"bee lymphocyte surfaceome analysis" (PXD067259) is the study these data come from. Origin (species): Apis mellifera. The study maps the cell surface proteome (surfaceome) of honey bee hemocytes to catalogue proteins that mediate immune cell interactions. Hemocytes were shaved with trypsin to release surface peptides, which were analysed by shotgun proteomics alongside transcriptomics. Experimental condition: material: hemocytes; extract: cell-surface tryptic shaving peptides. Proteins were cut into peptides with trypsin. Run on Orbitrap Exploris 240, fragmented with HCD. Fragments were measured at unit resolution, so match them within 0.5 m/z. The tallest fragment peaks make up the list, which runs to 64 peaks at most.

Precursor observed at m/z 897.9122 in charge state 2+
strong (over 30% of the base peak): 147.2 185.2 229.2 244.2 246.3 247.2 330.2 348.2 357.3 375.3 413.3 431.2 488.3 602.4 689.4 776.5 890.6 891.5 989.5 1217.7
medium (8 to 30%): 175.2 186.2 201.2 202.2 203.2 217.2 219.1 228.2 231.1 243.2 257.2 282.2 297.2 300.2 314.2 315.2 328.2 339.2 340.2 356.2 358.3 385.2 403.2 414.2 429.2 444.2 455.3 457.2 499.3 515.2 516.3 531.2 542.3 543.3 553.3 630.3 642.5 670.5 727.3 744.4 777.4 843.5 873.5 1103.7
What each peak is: y1 at 147.2 | a2 at 219.1 | y2-18 at 228.2 | b2-18 or y2-17 at 229.2 | y2 at 246.3 | b2 at 247.2 | b3-18 at 330.2 | b3 at 348.2 | y3-18 at 357.3 | y3 at 375.3 | b4-18 at 431.2 | y4 at 488.3 | y5 at 602.4 | y6 at 689.4 | y7 at 776.5 | y7 13C at 777.4 | y8-17 at 873.5 | y8 at 890.6 | y8 13C at 891.5 | y9 at 989.5 | y10 at 1103.7 | y11 at 1217.7
Leading candidate: MDTTENNVNSSNIEVK
Confidence: confident
Modifications: none | Chemical formula: C71H119N21O31S | Calculated mass: 1793.8102 Da | Precursor error: -0.2 ppm | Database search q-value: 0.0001 | Protein's organism: Apis mellifera | Measured neutral mass: 1793.810 Da | Order not shown by the fragments: M1-D2, T4-E5